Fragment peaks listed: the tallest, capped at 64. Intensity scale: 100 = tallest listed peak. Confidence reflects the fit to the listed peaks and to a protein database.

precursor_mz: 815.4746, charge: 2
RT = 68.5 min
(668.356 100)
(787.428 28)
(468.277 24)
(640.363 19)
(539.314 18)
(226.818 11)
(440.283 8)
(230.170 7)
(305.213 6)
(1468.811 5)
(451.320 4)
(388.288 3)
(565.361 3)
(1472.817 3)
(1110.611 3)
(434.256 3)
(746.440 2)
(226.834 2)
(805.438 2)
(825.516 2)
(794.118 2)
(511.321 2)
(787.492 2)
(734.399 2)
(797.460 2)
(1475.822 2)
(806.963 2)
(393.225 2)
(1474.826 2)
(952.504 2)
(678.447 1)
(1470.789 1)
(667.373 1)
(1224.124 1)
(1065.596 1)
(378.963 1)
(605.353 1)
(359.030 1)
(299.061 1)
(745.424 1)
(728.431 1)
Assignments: 787.428 (b5-H2O); 305.213 (intact tag); 451.320 (y1); 565.361 (y2); 434.256 (b1); 805.438 (b5); 825.516 (y4); 734.399 (b4); 806.963 (prec-NH3++); 952.504 (b6); 678.447 (y3); 1065.596 (b7)
Rank 1: [TMTpro]-ESVNAFLNK[TMTpro]
Match confidence: confident, 99%
Close rivals: n/a
Modifications: a TMTpro tag on the N-terminus and a TMTpro tag on K9
Formula: C61[13C]14H122N14[15N]4O21
Monoisotopic mass: 1628.9383 Da
Mass error: -2.2 ppm
Share of listed intensity explained: 20%
Bonds covered: 6 of 8
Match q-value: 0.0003
Protein match: Acetylornithine/succinyldiaminopimelate aminotransferase (argD, Q6MRF9)
Location: 404-412
Order not shown by the fragments: S2-N4

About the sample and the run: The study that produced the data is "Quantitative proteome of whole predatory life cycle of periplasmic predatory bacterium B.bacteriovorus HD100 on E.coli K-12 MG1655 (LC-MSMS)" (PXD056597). This sample is of Bdellovibrio bacteriovorus HD100 origin. Sample details: strain: HD100 and K-12 MG1655; material: cell pellet; genotype: wild type; medium: Ca/HEPES buffer. The peptides come from proteins digested with trypsin. Which instrument? Orbitrap Fusion Lumos.